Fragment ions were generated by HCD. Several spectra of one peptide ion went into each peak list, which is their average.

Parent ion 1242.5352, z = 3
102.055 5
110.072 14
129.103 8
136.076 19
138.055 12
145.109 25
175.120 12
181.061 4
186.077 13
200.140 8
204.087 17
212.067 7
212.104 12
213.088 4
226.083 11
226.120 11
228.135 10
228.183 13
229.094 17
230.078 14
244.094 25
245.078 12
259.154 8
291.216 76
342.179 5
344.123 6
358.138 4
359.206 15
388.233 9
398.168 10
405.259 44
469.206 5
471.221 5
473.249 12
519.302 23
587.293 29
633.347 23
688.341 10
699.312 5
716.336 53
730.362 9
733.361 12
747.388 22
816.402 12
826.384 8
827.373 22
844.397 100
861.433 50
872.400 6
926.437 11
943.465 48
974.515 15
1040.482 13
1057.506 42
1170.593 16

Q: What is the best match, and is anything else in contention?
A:
1) [+144.1021]-VDNNEQVNINEYDEDENDDDNNINNNNNK[+144.1021] (secure)

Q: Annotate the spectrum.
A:
immonium E: 102.06
immonium Y: 136.08
tag ion: 145.11
internal QV-CO: 200.14
internal NE-H2O: 226.08
internal QV: 228.14
internal NN: 229.09
internal DN: 230.08
internal NE: 244.09
internal DE: 245.08
y1: 291.22
internal QVN: 342.18
internal DNN: 344.12
internal NNE: 358.14
b2: 359.21
y2-NH3: 388.23
y2: 405.26
internal NEQV: 471.22
b3: 473.25
y3: 519.30
b4: 587.29
y4: 633.35
a5: 688.34
b5-NH3: 699.31
b5: 716.34
y5-NH3: 730.36
y5: 747.39
a6: 816.40
b6-H2O: 826.38
b6-NH3: 827.37
b6: 844.40
y6: 861.43
b7-NH3: 926.44
b7: 943.47
y7: 974.52
b8-NH3: 1040.48
b8: 1057.51
b9: 1170.59

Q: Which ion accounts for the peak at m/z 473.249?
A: Identity of m/z 473.249: b3 - the first 3 residues (VDN), charge 1+.

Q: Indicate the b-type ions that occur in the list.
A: b2, b3, b4, b5, b6, b7, b8 and b9.

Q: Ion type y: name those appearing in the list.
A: y1, y2, y3, y4, y5, y6 and y7.